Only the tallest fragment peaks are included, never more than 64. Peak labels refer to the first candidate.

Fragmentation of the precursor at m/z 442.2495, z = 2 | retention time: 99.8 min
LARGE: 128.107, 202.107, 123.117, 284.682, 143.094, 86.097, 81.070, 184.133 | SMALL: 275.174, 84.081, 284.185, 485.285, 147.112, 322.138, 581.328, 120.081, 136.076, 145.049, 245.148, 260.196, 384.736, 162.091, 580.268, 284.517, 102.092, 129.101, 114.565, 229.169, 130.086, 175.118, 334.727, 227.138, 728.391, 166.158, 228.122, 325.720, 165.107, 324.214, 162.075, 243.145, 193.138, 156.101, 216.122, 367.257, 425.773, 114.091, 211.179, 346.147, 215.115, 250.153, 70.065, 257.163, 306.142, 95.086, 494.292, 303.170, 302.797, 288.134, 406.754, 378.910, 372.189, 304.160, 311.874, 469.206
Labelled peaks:
ion	m/z
y1	147.112
y2	260.196
y4	494.292
y5	581.328
y6	728.391
b1	156.101
b2	303.170
y1-18	129.101
y1-17	130.086
b3-18	372.189
a1	128.107
a2	275.174
FSA-18 internal	288.134
FSA internal	306.142
SAY internal	322.138
FSAY internal	469.206
imm(K-17)	84.081
imm(L/I)	86.097
imm(F)	120.081
imm(Y)	136.076
Top candidate: [+42.0106]-IFSAYIK
Probability: 70%

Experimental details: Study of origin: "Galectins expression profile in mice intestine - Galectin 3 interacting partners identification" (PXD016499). This one is from Mus musculus. Sample details: strain: C57BL/6; material: jejunum enterocytes. The protease used was trypsin. Fragmented using HCD.